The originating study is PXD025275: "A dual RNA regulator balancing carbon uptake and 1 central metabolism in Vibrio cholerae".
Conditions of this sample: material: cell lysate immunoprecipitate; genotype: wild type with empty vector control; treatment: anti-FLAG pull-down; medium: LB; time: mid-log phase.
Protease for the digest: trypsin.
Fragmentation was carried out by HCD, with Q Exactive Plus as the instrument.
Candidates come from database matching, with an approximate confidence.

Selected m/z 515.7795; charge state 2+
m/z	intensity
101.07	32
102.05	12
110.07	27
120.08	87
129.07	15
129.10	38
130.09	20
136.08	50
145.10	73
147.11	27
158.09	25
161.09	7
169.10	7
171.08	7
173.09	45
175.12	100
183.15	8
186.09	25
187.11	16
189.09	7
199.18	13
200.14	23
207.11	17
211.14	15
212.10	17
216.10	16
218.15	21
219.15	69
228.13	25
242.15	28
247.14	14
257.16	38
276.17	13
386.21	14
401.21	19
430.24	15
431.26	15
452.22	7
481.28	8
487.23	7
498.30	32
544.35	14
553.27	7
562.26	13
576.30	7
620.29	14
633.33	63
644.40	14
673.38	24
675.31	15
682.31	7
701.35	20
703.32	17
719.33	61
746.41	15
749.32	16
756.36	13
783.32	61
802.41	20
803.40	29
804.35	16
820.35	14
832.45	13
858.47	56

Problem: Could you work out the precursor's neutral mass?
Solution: Multiplying (m/z − 1.00728) by 2 gives a neutral mass of 1029.544 Da.

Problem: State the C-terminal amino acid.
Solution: Lysine, written K.

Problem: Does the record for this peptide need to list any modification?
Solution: No, none.

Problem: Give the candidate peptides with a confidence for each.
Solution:
1) TAGQEINVAK	high, 99%

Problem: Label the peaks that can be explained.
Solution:
- imm. Q, 101.07
- imm. E, 102.05
- y1-H2O+, 129.10
- y1-NH3+, 130.09
- a2+, 145.10
- y1+, 147.11
- b2+, 173.09
- y2-H2O+, 200.14
- b3-H2O+, 212.10
- y2+, 218.15
- y4+, 431.26
- y5+, 544.35
- y6+, 673.38
- y8+, 858.47

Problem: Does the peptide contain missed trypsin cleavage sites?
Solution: None.